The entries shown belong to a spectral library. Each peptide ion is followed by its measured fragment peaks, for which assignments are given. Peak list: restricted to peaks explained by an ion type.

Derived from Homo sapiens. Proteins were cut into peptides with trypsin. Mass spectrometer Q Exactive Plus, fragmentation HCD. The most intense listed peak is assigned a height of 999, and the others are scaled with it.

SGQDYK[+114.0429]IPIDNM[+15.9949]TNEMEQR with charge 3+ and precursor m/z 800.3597
[175.119, 232] y1
[183.149, 564] IP-CO internal
[211.144, 232] IP internal
[244.093, 172] QD internal
[273.119, 213] b3
[303.178, 483] y2
[326.171, 294] PID internal
[328.234, 174] K[+114.0429]I-CO internal
[356.230, 331] K[+114.0429]I internal
[388.147, 378] b4
[432.220, 243] y3
[519.294, 182] YK[+114.0429]I internal
[521.236, 235] DYK[+114.0429] internal
[551.210, 233] b5
[563.259, 403] y4
[634.322, 183] DYK[+114.0429]I internal
[692.303, 287] y5
[715.326, 181] y12-CH4SO(2+)
[738.809, 248] y12-NH3(2+)
[747.323, 587] y12(2+)
[793.349, 352] b6
[806.346, 578] y6
[889.408, 191] b7-NH3
[906.436, 580] b7
[907.402, 999] y7
[1168.474, 188] y9
[1283.504, 327] y10
[1493.640, 376] y12
Estimated confidence: 99%

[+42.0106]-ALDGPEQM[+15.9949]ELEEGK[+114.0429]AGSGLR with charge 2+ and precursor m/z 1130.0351
[175.120, 299] y1
[227.104, 201] PE internal
[227.139, 168] b2
[229.118, 166] LD internal
[284.125, 175] GPE internal
[286.141, 199] LDG internal
[342.167, 195] b3
[345.225, 267] y3
[355.161, 296] PEQ internal
[399.189, 159] b4
[412.181, 173] GPEQ internal
[432.259, 170] y4
[489.279, 797] y5
[560.317, 899] y6
[802.463, 200] y7
[809.390, 134] y14-NH3(2+)
[859.475, 999] y8
[898.941, 156] y16-CH4SO(2+)
[900.378, 204] b8
[927.455, 192] y17-CH4SO(2+)
[930.947, 293] y16(2+)
[931.445, 406] y16(2+) isotope
[950.950, 138] y17-NH3(2+)
[959.452, 280] y17(2+)
[959.952, 419] y17(2+) isotope
[988.520, 751] y9
[1073.500, 134] y19(2+)
[1099.552, 143] y10-H2O
[1117.559, 904] y10
[1230.647, 672] y11
[1359.692, 563] y12
[1442.730, 356] y13-CH4SO
[1506.731, 397] y13
[1570.779, 162] y14-CH4SO
[1634.781, 142] y14
Estimated confidence: 99%

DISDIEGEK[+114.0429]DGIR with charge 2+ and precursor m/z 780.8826
[175.121, 130] y1
[201.124, 999] a2
[203.067, 46] SD internal
[229.118, 451] b2
[316.152, 162] b3
[345.224, 231] y3
[358.161, 51] DIE internal
[413.167, 98] b4-H2O
[431.178, 361] b4
[460.253, 82] y4
[509.254, 50] y8(2+)
[565.796, 69] y9(2+)
[666.827, 84] y11(2+)
[702.395, 160] y5
[831.434, 80] y6
[888.453, 737] y7
[999.489, 108] y8-H2O
[1000.479, 47] y8-NH3
[1017.495, 702] y8
[1130.582, 179] y9
[1245.610, 132] y10
[1314.615, 45] y11-H2O
[1332.640, 390] y11
Estimated confidence: 99%

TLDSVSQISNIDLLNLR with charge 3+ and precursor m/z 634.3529
[173.128, 47] IS-CO internal
[175.119, 102] y1
[187.144, 999] a2
[200.140, 89] NI-CO internal
[201.124, 95] IS internal
[202.082, 131] SN internal
[203.066, 48] DS internal
[215.139, 263] b2
[216.098, 133] SQ internal
[228.135, 69] NI internal
[229.119, 61] LD internal
[288.204, 59] y2
[312.160, 47] b3-H2O
[329.183, 74] SQI internal
[330.167, 77] b3
[399.190, 72] b4-H2O
[402.249, 190] y3
[417.198, 52] b4
[498.252, 126] b5-H2O
[515.333, 330] y4
[516.261, 68] b5
[628.416, 432] y5
[713.351, 86] b7-H2O
[731.356, 96] b7
[743.442, 869] y6
[826.435, 47] b8-H2O
[856.519, 182] y7
[913.470, 47] b9-H2O
[970.568, 257] y8
[1040.584, 127] y9-NH3
[1057.599, 374] y9
[1170.697, 119] y10
Estimated confidence: 99%

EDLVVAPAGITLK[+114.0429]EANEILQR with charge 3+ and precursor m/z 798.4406
[169.097, 163] AP internal
[175.119, 183] y1
[185.166, 141] LV-CO internal
[213.160, 131] LV internal
[226.119, 343] PAG internal
[227.066, 251] b2-H2O
[245.077, 999] b2
[303.177, 151] y2
[339.203, 275] VAPA internal
[340.151, 221] b3-H2O
[358.161, 953] b3
[416.264, 239] y3
[457.227, 321] b4
[772.434, 240] y6
[843.469, 377] y7
[875.482, 172] y15-NH3(2+)
[883.994, 972] y15(2+)
[919.511, 389] y16(2+)
[972.513, 590] y8
[1214.650, 580] y9
[1327.733, 330] y10
[1428.786, 784] y11
[1598.900, 158] y13
Estimated confidence: 99%